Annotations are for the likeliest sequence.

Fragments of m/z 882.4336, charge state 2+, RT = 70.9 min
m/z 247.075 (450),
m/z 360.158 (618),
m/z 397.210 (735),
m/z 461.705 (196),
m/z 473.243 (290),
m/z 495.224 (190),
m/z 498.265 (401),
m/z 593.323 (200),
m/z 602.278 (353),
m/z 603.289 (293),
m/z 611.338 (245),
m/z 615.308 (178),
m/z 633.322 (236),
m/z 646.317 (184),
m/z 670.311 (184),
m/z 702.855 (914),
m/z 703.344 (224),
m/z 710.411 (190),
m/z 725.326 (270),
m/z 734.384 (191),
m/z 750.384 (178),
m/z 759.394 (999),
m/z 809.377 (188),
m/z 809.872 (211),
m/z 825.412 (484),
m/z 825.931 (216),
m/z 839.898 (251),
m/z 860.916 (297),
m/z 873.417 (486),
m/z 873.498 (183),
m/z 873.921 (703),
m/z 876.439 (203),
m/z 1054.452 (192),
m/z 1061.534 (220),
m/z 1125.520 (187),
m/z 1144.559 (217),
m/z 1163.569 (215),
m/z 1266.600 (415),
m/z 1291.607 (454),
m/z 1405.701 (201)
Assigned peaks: none made
Assignment: none found

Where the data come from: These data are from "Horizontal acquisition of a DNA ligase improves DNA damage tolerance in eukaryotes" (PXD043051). The sample originates from Adineta vaga. Digested with trypsin. Tandem mass spectra were obtained on timsTOF Pro.